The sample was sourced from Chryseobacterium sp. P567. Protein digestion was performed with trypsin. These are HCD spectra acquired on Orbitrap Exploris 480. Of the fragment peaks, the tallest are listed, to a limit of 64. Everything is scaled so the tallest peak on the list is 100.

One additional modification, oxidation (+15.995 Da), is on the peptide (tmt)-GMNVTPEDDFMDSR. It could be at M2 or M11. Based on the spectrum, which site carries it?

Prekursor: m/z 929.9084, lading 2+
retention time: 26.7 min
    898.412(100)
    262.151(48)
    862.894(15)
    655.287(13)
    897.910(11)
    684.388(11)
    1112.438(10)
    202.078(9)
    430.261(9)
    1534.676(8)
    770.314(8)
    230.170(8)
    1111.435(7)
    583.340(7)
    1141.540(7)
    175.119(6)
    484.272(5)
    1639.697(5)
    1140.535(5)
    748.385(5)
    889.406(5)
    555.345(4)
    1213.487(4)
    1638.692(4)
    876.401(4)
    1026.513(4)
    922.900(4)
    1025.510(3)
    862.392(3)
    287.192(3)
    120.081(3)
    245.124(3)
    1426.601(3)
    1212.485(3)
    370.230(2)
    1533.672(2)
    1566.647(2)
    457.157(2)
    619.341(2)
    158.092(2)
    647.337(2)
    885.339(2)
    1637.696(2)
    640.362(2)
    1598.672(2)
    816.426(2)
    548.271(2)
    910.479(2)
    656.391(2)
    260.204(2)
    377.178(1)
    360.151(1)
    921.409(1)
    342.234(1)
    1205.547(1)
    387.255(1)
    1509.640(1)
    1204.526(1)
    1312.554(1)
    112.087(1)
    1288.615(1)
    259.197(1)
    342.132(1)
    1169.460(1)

(tmt)-GM(ox)NVTPEDDFMDSR, with M2 as the site. It is M2, and not M11, that fits y5 at 655.287, y6 at 770.314 and y9 at 1111.435.

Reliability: confident, 99%
Annotation: {"y2": 262.15, "y5": 655.29, "precursor-CH4SO++": 897.91, "b5-CH4SO": 684.39, "y9 iso1": 1112.44, "y6": 770.31, "tag ion": 230.17, "y9": 1111.44, "b4-CH4SO": 583.34, "b9-CH4SO iso1": 1141.54, "y1": 175.12, "b3-CH4SO": 484.27, "b9-CH4SO": 1140.54, "b5": 748.39, "b8-CH4SO iso1": 1026.51, "b8-CH4SO": 1025.51, "b1": 287.19, "F immonium": 120.08, "y2-NH3": 245.12, "y10": 1212.49, "b2-CH4SO": 370.23, "b12-CH4SO": 1533.67, "int PEDD": 457.16, "a4": 619.34, "y1-NH3": 158.09, "b4": 647.34, "y7": 885.34, "b3": 548.27, "b7-CH4SO": 910.48, "y3": 377.18, "y3-NH3": 360.15, "b9": 1204.53, "R-NH3 immonium": 112.09, "a1": 259.20, "int PED": 342.13}